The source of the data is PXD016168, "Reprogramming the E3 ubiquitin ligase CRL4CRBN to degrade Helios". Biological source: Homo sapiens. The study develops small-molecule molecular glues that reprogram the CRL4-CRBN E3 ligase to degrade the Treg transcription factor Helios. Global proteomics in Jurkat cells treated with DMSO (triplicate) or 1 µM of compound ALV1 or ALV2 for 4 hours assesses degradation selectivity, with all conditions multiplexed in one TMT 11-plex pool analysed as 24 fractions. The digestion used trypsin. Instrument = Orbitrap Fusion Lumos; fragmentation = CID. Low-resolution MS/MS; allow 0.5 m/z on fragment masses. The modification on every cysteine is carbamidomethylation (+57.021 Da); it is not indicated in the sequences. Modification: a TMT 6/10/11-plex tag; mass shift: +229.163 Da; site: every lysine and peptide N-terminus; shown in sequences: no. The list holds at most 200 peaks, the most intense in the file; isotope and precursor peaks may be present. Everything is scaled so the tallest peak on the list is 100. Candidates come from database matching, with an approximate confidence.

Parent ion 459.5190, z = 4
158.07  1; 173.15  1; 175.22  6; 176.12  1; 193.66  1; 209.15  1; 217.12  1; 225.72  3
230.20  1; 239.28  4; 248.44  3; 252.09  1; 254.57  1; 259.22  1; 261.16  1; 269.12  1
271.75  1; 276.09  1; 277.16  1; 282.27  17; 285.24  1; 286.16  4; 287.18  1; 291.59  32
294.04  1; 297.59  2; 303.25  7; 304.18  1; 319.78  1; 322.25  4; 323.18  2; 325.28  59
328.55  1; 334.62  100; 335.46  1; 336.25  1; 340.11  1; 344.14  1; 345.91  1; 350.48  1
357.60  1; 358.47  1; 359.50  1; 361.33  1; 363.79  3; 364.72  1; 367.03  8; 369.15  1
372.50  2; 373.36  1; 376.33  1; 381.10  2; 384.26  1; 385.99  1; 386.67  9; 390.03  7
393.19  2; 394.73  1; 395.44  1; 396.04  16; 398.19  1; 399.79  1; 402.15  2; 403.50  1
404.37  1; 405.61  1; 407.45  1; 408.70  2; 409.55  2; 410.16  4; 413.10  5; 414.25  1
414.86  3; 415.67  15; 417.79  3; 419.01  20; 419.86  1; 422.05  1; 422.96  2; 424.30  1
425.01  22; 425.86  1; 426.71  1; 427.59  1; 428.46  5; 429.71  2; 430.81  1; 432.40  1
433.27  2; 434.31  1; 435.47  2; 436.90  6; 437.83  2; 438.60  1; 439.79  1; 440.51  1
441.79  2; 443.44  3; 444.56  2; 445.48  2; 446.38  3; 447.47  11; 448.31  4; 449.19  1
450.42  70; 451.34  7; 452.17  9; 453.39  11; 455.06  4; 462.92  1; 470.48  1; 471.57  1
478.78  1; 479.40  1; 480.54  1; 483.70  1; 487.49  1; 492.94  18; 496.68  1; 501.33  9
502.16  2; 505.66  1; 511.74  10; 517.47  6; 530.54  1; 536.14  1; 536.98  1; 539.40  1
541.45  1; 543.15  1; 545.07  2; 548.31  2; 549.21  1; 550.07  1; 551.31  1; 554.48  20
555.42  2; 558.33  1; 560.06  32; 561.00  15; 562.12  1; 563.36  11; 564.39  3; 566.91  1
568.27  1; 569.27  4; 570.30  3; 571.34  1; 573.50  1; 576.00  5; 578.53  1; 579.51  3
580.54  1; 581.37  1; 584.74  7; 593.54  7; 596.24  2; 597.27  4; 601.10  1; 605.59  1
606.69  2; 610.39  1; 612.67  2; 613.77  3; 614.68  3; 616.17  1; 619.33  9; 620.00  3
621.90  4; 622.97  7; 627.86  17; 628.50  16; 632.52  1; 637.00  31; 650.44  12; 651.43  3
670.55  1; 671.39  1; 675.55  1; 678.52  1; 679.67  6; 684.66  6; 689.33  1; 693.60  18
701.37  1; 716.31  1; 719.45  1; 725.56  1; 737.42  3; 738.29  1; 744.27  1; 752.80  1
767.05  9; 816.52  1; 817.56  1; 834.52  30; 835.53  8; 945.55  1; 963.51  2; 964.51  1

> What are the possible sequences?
{"RKEEPSSIFQR": "firm"}

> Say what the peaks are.
175.22 (y1); 303.25 (y2); 450.42 (y3); 563.36 (y4); 282.27 (y4++); 650.44 (y5); 737.42 (y6); 834.52 (y7); 417.79 (y7++); 963.51 (y8); 501.33 (b4++); 593.54 (b6++); 396.04 (b6+++); 637.00 (b7++); 425.01 (b7+++); 693.60 (b8++); 767.05 (b9++); 511.74 (b9+++); 554.48 (b10+++); 627.86 (b7-H2O++); 451.34 (y3 M+1); 564.39 (y4 M+1); 651.43 (y5 M+1); 738.29 (y6 M+1); 835.53 (y7 M+1); 964.51 (y8 M+1)

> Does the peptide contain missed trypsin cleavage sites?
Missed cleavages: 2; C-terminal to R1 and K2.

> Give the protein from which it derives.
Mediator of RNA polymerase II transcription subunit 6 (MED6, O75586), residues 164 to 174.